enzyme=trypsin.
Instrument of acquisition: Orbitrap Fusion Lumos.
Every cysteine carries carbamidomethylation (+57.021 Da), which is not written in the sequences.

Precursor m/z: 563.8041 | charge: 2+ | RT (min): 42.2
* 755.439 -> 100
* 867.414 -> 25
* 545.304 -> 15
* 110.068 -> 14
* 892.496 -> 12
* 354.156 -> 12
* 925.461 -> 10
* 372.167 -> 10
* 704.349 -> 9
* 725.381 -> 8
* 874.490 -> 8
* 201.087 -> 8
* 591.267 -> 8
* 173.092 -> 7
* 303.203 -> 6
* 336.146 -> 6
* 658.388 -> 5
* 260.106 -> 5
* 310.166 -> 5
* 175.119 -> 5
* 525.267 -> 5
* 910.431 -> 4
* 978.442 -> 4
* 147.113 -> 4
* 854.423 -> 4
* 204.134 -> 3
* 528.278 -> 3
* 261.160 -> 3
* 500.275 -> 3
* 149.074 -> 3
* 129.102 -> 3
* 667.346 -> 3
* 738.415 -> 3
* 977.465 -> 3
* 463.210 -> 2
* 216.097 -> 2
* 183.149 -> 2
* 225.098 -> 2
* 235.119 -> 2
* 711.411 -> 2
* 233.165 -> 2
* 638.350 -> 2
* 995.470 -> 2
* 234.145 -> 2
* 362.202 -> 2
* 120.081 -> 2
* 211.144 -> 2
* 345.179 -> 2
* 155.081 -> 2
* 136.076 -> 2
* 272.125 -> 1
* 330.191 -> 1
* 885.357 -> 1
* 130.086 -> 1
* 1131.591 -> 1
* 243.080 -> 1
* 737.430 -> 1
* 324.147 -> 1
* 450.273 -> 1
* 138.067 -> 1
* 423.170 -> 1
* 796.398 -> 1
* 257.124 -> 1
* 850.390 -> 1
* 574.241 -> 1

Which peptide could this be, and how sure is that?
1. FSHPLPTTAR | 99%

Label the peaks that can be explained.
[(120.081, "immonium F"), (155.081, "int(TA-H2O)"), (173.092, "int(TA)"), (175.119, "y1"), (183.149, "int(PL-CO)"), (211.144, "int(PL)"), (225.098, "int(SH)"), (235.119, "int(HP)"), (354.156, "b3-H2O"), (372.167, "b3"), (528.278, "y5-NH3"), (545.304, "y5"), (658.388, "y6"), (737.430, "y7-H2O"), (738.415, "y7-NH3"), (755.439, "y7"), (874.490, "y8-H2O"), (892.496, "y8")]
Probably co-isolated: AEAESLYQSK [z=2] - y1 147.113, b2 201.087, y2 234.145, b3 272.125, y3 362.202, y4 525.267, y5 638.350, y6 725.381, y7 854.423, y8 925.461